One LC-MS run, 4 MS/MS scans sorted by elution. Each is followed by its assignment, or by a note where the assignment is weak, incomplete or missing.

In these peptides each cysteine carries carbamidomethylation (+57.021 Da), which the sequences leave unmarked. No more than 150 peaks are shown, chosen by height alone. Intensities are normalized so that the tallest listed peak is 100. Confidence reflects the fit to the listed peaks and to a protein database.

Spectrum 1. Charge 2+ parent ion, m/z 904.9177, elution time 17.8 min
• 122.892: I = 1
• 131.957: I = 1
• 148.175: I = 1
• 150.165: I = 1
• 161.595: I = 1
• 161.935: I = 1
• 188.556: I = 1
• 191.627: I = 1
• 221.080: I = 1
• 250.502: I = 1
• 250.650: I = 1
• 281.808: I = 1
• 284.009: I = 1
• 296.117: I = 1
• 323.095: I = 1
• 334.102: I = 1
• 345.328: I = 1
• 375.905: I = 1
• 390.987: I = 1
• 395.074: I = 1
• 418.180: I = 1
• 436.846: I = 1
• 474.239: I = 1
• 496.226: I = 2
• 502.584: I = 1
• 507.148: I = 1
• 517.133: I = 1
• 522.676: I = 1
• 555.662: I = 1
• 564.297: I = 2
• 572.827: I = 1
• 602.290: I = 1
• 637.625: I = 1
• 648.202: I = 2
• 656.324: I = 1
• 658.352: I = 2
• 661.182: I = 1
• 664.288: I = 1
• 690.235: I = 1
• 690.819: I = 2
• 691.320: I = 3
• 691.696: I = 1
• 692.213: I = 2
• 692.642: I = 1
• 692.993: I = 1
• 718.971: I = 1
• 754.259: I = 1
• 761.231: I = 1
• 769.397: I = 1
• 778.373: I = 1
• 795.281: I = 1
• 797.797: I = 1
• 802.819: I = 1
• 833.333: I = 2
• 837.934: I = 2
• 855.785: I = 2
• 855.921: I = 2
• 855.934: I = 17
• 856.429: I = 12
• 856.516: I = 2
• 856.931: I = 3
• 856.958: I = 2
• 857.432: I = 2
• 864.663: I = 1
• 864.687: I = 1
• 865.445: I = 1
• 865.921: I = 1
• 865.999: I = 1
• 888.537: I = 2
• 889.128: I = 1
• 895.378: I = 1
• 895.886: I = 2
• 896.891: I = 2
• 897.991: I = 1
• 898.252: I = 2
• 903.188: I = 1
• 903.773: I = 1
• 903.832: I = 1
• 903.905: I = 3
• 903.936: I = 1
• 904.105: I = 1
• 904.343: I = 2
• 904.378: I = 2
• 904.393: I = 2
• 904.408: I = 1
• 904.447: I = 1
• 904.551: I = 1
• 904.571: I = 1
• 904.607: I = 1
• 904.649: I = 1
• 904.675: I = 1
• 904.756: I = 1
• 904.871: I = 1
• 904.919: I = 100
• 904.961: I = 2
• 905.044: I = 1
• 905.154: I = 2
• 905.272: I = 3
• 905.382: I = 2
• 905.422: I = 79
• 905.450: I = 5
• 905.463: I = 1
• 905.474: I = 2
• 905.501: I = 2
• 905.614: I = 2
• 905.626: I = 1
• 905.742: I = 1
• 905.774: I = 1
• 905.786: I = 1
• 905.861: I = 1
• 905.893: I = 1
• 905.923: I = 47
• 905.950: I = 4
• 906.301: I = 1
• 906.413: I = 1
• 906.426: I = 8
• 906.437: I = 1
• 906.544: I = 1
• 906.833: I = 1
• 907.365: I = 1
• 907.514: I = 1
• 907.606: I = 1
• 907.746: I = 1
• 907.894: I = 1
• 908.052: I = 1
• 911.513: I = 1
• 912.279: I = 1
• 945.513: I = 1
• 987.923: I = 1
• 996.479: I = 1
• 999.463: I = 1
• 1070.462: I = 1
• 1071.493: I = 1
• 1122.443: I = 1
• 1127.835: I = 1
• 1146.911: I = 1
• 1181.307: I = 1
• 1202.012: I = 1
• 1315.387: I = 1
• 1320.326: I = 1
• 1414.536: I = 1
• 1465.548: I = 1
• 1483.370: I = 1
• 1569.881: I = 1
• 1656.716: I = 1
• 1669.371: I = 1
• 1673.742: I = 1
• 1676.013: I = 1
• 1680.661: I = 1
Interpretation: LNSEAS(ph)PSREAINGQR
Match confidence: low, 50%
Other possibilities: LNS(ph)EASPSREAINGQR (very low, 10%)
The peaks do not settle the modification site.
Neutral mass: 1807.821 Da
Fragment annotation (first sequence):
ion	m/z
y4	474.239
y6	658.352
y10²⁺	564.297
y7-H2O	769.397
precursor-H3PO4²⁺	855.934
precursor²⁺	904.919
precursor-H3PO4²⁺+i	856.429
precursor-H3PO4²⁺+2i	856.931
precursor-H3PO4²⁺+3i	857.432

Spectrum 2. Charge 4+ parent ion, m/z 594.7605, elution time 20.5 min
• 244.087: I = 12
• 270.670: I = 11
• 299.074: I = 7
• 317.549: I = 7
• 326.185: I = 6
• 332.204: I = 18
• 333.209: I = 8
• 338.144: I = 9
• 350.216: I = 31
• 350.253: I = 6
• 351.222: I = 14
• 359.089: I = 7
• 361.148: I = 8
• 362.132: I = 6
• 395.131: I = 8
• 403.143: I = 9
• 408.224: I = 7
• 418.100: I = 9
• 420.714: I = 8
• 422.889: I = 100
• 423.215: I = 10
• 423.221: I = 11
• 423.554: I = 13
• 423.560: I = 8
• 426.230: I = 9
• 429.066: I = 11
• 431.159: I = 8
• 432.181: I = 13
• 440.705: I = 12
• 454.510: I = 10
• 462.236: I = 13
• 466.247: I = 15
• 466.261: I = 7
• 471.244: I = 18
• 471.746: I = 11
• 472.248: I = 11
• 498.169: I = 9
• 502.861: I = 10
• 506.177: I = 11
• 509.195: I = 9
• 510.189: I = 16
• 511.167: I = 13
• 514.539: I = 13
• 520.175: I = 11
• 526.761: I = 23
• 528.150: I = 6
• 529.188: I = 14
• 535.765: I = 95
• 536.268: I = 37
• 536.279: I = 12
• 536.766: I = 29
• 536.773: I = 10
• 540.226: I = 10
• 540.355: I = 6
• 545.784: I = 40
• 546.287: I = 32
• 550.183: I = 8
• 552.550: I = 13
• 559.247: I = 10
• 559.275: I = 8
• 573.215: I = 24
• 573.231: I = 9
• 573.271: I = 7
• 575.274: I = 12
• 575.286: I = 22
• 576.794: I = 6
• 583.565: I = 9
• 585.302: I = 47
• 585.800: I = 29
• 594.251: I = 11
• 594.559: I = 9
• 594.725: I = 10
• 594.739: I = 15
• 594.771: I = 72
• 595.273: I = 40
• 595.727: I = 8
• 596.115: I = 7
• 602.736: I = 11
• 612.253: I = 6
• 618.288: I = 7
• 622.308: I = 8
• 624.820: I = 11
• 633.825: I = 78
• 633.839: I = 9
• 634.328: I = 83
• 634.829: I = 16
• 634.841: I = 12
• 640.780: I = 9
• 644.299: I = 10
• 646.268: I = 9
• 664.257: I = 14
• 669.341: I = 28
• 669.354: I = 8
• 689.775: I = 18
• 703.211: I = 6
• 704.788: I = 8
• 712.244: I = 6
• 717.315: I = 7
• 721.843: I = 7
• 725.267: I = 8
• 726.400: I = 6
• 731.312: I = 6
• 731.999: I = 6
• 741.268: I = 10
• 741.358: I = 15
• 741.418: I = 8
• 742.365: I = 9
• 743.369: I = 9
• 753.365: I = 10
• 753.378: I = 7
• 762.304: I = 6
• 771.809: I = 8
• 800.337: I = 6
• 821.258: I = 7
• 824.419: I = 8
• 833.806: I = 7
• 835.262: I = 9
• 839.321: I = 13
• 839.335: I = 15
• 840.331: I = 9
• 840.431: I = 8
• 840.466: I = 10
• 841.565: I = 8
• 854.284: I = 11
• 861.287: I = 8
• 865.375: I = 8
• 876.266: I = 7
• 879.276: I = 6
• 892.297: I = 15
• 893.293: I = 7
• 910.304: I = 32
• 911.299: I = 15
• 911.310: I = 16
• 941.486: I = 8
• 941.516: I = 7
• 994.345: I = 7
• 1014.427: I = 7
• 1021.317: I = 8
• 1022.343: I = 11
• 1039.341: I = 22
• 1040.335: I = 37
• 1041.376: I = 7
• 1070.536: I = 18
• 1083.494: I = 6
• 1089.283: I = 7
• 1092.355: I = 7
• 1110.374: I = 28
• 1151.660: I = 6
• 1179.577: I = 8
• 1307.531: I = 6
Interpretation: EHLDDY(ph)GEAPVETDGEHVKR
Match confidence: high, 90%
Precursor mass error: +2.6 ppm
Neutral mass: 2375.013 Da
Order not shown by the fragments: E1-G7, D14-R20
Fragment annotation:
ion	m/z
y7	840.431
y7²⁺	420.714
y8²⁺	471.244
y9	1070.536
y9²⁺	535.765
y10²⁺	585.302
y11²⁺	633.825
y11³⁺	422.889
y12²⁺	669.341
b7	910.304
b8	1039.341
b8²⁺	520.175
b9	1110.374
y5-NH3²⁺	326.185
y8-H2O²⁺	462.236
y9-H2O²⁺	526.761
y10-NH3²⁺	576.794
y11-H2O²⁺	624.820
y14-H2O²⁺	753.365
b6-H2O	835.262
b7-H2O	892.297
b8-H2O	1021.317
b8-H2O²⁺	511.167
b9-H2O	1092.355
internal ETDG	403.143
y11³⁺+i	423.221
y11³⁺+2i	423.554
y8²⁺+i	471.746
y8²⁺+2i	472.248
y9²⁺+i	536.268
y9²⁺+2i	536.766
y9²⁺+2i	536.773
y10²⁺+i	585.800
y11²⁺+i	634.328
y11²⁺+2i	634.829
b7-H2O+i	893.293
b7+i	911.310

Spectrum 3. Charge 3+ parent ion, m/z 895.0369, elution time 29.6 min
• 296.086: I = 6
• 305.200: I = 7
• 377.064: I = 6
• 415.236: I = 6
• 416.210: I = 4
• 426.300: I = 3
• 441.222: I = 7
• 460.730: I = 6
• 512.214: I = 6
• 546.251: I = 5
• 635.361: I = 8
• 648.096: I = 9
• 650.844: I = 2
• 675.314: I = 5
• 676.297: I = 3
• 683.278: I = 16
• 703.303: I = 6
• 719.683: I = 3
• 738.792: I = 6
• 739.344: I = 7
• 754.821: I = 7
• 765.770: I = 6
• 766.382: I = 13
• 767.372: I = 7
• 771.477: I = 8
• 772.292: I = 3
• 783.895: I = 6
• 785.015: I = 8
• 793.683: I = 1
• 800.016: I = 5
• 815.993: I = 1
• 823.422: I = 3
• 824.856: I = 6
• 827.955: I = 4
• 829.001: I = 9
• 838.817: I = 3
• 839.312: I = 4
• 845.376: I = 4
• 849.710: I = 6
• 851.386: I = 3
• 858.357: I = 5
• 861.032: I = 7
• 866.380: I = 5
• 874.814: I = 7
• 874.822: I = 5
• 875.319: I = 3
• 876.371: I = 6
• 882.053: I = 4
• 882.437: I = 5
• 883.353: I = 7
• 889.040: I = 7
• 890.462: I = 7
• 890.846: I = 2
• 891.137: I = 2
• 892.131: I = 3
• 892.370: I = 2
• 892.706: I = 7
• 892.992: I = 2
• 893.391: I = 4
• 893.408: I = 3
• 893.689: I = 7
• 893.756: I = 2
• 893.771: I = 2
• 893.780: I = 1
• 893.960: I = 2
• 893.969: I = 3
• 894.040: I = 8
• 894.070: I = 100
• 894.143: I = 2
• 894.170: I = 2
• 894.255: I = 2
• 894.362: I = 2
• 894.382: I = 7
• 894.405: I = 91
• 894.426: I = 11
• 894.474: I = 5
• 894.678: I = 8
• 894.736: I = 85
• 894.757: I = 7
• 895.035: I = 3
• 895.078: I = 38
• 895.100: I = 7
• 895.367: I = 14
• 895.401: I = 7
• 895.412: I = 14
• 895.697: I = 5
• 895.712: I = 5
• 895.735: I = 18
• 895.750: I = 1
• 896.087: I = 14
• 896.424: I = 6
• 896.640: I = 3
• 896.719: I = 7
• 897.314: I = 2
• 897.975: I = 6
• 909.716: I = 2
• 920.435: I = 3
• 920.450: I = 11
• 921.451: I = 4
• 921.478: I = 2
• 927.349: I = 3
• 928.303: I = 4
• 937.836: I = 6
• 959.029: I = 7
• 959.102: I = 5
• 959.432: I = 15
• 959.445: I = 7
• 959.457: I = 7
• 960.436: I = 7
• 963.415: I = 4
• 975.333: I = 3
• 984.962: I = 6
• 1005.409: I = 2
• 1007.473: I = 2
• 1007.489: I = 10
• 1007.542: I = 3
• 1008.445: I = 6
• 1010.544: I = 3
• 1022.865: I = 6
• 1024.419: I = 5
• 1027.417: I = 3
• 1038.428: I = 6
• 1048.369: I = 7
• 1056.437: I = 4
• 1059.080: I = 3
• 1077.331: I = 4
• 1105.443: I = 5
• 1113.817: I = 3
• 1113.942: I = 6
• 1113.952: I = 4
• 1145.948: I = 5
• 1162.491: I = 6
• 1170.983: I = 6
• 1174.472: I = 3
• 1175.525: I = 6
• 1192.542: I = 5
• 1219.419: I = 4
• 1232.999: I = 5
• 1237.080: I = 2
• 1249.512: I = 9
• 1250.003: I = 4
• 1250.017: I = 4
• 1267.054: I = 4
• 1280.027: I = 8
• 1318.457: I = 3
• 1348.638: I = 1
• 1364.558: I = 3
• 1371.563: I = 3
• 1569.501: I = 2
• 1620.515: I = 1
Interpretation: NASSVSQDSWEQNY(ph)SPGEGFQSAK
Match confidence: high, 90%
Precursor mass error: +0.6 ppm
Neutral mass: 2682.089 Da
Order not shown by the fragments: N1-A2, V5-S6, D8-S9, W10-Q12, N13-Y14, P16-G17, E18-K24
Fragment annotation:
ion	m/z
y7	766.382
y9	920.450
y9²⁺	460.730
y10	1007.489
y12	1364.558
y17²⁺	1005.409
y20²⁺	1162.491
y22²⁺	1249.512
b6	546.251
b9	876.371
y4-H2O	415.236
y4-NH3	416.210
b9-H2O	858.357
b11-NH3	1174.472
precursor-H2O³⁺	889.040
precursor³⁺	895.035
y9+i	921.451
y22²⁺+i	1250.003
y22²⁺+i	1250.017

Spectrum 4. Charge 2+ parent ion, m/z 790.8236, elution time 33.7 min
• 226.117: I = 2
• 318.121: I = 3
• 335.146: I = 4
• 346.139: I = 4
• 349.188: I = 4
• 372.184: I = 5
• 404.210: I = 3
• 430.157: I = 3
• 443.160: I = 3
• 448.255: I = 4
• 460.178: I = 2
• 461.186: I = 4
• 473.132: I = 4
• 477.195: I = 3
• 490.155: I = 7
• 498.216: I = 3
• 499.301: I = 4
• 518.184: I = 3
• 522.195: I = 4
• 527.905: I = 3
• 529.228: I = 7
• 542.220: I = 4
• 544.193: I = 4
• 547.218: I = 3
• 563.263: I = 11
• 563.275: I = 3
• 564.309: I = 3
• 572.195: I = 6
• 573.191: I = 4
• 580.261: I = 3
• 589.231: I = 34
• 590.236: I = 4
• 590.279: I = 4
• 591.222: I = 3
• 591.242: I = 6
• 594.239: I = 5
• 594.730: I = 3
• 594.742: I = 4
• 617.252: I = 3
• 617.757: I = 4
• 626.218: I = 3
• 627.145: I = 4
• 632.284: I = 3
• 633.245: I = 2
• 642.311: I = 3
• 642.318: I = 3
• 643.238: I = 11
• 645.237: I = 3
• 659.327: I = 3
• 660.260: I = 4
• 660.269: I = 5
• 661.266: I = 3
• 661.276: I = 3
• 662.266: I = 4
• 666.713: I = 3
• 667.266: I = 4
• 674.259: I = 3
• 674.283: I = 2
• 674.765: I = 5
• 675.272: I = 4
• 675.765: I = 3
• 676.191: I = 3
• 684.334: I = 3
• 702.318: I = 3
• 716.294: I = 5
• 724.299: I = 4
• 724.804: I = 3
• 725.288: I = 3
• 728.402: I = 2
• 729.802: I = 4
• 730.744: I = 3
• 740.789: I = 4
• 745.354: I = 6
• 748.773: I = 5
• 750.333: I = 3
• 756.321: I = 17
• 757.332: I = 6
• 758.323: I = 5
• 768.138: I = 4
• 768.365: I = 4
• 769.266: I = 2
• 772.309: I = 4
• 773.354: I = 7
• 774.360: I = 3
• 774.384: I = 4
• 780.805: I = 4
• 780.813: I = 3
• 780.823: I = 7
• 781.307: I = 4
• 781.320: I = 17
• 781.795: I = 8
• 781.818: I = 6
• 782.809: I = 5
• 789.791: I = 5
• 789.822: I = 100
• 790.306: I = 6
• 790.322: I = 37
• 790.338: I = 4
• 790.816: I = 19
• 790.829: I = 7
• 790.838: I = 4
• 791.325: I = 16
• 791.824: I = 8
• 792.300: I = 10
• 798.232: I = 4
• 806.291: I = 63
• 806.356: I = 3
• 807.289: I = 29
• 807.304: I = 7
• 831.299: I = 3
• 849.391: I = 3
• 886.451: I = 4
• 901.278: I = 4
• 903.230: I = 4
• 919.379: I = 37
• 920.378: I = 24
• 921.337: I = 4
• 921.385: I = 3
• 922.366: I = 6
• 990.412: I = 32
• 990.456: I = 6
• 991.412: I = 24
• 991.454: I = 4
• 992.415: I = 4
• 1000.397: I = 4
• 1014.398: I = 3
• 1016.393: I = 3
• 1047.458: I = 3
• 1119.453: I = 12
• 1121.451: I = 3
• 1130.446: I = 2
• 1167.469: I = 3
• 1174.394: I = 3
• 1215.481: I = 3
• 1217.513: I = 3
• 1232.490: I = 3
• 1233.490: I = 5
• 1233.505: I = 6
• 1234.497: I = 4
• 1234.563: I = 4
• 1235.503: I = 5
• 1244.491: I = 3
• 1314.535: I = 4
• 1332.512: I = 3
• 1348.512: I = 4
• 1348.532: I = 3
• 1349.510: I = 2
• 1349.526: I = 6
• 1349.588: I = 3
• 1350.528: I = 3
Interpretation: ARLCSSSSS(ph)DTSSR
Match confidence: low, 45%
Other possibilities: ARLCSSSSSDT(ph)SSR (very low, 10%); ARLCSS(ph)SSSDTSSR (very low, 5%); ARLCS(ph)SSSSDTSSR (very low, 5%)
The peaks do not settle the modification site.
Neutral mass: 1579.633 Da
Fragment annotation (first sequence):
ion	m/z
y3	349.188
b8	849.391
b9	1016.393
b12²⁺	660.260

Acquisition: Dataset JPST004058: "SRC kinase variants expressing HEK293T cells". Origin (species): Homo sapiens. Conditions of this sample: strain: HEK293T; material: cell lysate; extract: TiO2 phosphopeptide enrichment. The protein sample was treated with trypsin for digestion.